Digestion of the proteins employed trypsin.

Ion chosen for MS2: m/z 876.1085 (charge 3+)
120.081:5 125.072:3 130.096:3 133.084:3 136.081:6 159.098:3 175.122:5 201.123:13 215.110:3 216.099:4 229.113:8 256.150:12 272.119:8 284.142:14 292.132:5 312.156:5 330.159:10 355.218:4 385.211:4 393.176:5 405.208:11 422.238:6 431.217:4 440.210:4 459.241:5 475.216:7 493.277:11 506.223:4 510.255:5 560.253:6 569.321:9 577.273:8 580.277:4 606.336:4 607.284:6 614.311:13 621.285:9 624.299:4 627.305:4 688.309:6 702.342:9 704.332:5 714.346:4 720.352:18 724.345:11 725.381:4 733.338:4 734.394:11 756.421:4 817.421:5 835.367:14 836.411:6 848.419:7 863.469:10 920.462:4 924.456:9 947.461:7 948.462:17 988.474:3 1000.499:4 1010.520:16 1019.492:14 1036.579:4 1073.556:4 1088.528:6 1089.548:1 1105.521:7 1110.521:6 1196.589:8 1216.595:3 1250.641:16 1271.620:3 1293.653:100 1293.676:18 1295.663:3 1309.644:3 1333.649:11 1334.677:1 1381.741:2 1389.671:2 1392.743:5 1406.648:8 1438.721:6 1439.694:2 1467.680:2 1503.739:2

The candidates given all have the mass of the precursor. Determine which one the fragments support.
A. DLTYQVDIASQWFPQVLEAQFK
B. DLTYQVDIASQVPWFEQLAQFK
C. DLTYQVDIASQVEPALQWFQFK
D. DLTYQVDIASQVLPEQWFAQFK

B, namely DLTYQVDIASQVPWFEQLAQFK. Totals of matched b and y ions: 10 for A, 16 for B, 12 for C and 12 for D.

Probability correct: 0.99
Fragment annotation: 120.081 (immonium F), 201.123 (a2), 216.099 (internal SQ), 229.113 (b2), 312.156 (b3-H2O), 330.159 (b3), 393.176 (internal TYQ), 405.208 (y3-NH3), 422.238 (y3), 475.216 (b4-H2O), 493.277 (y4), 506.223 (internal YQVD), 560.253 (internal PWFE), 606.336 (y5), 621.285 (b5), 688.309 (internal PWFEQ), 702.342 (b6-H2O), 720.352 (b6), 734.394 (y6), 835.367 (b7), 863.469 (y7), 920.462 (a8), 948.462 (b8), 1010.520 (y8), 1019.492 (b9), 1088.528 (b10-H2O), 1089.548 (b10-H2O 13C), 1196.589 (y9), 1216.595 (b11-H2O), 1293.653 (y10), 1333.649 (b12), 1392.743 (y11), 1503.739 (y12-NH3)